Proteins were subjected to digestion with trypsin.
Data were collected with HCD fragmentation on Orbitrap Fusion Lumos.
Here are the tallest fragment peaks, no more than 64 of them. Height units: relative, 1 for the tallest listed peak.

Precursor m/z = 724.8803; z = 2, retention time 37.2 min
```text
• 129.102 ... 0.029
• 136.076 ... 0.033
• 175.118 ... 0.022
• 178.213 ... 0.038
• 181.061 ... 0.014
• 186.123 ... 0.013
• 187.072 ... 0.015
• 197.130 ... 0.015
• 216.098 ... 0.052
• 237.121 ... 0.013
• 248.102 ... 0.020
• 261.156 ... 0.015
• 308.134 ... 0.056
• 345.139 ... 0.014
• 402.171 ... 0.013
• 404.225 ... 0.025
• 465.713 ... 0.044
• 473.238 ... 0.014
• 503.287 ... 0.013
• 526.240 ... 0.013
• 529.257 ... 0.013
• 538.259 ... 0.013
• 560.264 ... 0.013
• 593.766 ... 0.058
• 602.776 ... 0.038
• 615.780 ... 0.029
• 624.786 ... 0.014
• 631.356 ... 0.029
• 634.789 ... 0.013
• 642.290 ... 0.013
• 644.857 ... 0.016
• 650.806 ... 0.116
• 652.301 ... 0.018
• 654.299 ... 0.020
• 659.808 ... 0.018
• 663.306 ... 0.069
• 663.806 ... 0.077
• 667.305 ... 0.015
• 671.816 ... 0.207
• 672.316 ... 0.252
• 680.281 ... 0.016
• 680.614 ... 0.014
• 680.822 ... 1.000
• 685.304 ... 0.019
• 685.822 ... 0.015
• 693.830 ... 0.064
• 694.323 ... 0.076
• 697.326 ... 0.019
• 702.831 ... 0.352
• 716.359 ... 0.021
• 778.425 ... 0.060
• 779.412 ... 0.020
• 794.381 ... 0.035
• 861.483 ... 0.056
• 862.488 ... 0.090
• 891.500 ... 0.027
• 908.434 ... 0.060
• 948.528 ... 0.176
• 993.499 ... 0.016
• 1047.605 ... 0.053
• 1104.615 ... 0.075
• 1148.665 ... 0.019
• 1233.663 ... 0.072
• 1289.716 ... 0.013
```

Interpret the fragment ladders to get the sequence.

Converting the precursor at m/z 724.8803 (2+) to neutral mass gives 1447.746 Da.

Stepping through the y ions from the C-terminus, beginning from water plus a proton (19.018):
y1 175.118: +156.100 = R
y3 404.225: +229.107 = a gap (could be Q + T, in either order)
y4 503.287: +99.062 = V
y5 631.356: +128.069 = Q
y6 778.425: +147.069 = F
y7 891.500: +113.075 = L/I
y8 948.528: +57.028 = G
y9 1047.605: +99.077 = V
y10 1104.615: +57.010 = G
y11 1233.663: +129.048 = E
Intact peptide (MH+) less the final y ion: 215.09 = a gap (could be N + T, or Q + S, in either order)

b series, N-terminal end first, starting from the mass of a proton (1.007):
b2 216.098: +215.091 = a gap (could be N + T, or Q + S, in either order)
b3 345.139: +129.041 = E

Sequence with mass gaps: (215.091 Da)EGVGLFQV(229.107 Da)R. L stands for leucine or isoleucine, which have the same mass.

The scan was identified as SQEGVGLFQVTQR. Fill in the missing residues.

215.091 = SQ (calculated 215.091)
229.107 = TQ (calculated 229.106)
Peptide mass: 1447.742 Da (calculated).

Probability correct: 99%
Fragment assignments: 175.118 is y1; 216.098 is b2; 345.139 is b3; 404.225 is y3; 503.287 is y4; 631.356 is y5; 654.299 is b7-NH3; 716.359 is p-NH3^2; 778.425 is y6; 891.500 is y7; 948.528 is y8; 1047.605 is y9; 1104.615 is y10; 1233.663 is y11